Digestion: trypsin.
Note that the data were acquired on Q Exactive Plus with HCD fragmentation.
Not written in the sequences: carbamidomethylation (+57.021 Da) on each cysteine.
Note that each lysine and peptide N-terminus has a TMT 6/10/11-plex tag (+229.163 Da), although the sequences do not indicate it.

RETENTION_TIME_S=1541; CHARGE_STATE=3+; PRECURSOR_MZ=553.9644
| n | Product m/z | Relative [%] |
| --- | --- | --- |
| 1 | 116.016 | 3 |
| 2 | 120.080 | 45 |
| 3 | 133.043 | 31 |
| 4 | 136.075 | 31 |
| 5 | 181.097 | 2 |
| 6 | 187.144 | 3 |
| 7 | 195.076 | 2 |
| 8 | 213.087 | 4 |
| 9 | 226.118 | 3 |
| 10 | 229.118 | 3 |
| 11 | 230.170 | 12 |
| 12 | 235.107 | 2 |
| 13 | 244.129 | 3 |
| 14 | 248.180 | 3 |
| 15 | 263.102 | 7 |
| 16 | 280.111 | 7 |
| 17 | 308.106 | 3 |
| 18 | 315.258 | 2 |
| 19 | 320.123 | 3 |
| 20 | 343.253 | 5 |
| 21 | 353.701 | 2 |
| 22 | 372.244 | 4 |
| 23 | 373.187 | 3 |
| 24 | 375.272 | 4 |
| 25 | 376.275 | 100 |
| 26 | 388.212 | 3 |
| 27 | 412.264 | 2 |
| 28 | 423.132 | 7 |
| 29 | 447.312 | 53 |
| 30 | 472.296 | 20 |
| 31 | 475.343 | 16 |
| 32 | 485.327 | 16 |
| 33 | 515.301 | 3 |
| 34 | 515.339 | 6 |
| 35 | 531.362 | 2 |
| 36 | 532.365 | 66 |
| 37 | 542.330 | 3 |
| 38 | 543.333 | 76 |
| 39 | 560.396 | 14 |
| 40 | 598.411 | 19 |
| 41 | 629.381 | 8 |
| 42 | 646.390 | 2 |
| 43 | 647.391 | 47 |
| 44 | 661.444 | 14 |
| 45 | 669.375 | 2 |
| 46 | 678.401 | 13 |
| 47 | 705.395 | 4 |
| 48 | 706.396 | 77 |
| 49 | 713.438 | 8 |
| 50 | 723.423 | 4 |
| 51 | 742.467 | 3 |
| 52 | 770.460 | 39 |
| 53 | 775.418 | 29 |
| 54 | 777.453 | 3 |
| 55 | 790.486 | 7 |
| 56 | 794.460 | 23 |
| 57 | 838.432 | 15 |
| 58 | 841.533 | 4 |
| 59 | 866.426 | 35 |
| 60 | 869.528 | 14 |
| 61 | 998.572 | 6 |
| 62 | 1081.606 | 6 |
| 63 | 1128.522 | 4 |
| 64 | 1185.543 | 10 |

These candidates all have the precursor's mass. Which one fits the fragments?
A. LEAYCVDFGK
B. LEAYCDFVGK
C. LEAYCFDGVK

C.

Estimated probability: 0.99
Peaks accounted for: 120.080 immonium F; 133.043 immonium C(cam); 136.075 immonium Y; 230.170 whole tag; 235.107 internal-AY; 263.102 internal-FD; 280.111 internal-CF-CO; 308.106 internal-CF; 315.258 a1; 320.123 internal-FDG; 343.253 b1; 373.187 y7 3+; 376.275 y1; 423.132 internal-CFD; 472.296 b2; 475.343 y2; 515.339 a3; 532.365 y3; 543.333 b3; 629.381 y4-H2O; 647.391 y4; 678.401 a4; 706.396 b4; 794.460 y5; 838.432 a5; 866.426 b5; 1128.522 b7; 1185.543 b8